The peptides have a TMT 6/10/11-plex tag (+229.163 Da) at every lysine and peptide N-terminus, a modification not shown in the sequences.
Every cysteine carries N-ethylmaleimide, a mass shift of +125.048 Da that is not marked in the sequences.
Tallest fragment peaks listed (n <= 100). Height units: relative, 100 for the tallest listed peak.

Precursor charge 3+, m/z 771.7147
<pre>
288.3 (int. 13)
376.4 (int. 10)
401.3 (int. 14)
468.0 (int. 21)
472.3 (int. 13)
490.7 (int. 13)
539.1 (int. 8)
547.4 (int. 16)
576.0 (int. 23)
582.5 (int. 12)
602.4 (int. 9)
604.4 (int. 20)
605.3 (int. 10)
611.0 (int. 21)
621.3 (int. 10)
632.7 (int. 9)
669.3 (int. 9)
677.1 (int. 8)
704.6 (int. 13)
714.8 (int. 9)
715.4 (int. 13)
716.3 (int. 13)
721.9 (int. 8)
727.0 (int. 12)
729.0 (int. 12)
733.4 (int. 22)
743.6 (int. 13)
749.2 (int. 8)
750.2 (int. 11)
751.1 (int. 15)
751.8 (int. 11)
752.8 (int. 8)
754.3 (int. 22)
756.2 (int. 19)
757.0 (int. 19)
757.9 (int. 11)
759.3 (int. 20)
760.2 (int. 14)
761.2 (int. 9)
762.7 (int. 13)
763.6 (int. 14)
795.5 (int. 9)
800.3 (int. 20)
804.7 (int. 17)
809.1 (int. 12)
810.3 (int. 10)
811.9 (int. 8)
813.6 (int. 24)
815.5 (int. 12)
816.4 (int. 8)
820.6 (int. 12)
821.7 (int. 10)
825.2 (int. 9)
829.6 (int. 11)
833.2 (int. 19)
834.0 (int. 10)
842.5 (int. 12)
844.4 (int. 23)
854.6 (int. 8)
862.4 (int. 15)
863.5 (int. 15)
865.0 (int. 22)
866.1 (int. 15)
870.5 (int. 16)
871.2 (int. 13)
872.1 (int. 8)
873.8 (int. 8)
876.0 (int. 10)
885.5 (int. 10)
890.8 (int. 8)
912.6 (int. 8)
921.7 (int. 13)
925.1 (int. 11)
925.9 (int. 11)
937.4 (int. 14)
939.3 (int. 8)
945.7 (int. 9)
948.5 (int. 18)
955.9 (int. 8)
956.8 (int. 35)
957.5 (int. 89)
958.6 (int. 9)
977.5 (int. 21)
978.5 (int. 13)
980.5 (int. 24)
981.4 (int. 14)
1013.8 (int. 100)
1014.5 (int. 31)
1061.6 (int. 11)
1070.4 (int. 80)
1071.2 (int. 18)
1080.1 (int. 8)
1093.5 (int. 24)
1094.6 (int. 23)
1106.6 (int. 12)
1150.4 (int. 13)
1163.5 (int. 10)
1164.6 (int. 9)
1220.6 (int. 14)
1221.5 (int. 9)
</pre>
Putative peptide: STNGDT(fo)FLGGEDFDQALLR (55%); or S(fo)TNGDTFLGGEDFDQALLR (20%); or ST(fo)NGDTFLGGEDFDQALLR (10%)
The site of the modification is ambiguous.
From protein: Stress-70 protein, mitochondrial (Hspa9, P38647) | Protein positions: 266-284 | Organism: Mus musculus | Precursor neutral mass: 2312.122 Da
Peak identities under the best match:
- y2, 288.3
- y3, 401.3
- y4, 472.3
- y6, 715.4
- y7, 862.4
- y8, 977.5
- y9, 1106.6
- y10, 1163.5
- y11, 1220.6
- y11++, 611.0
- b7, 980.5
- b8, 1093.5
- b9, 1150.4
- b9++, 576.0
- b10++, 604.4
- b16++, 956.8
- b17++, 1013.8
- b18++, 1070.4
- y8 isotope, 978.5
- b7 isotope, 981.4
- y11 isotope, 1221.5

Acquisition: Sampled organism(s): Mus musculus. Digestion protease: trypsin. How were the spectra acquired? On LTQ Orbitrap Velos, using CID. Fragments were measured at unit resolution, so match them within 0.5 m/z.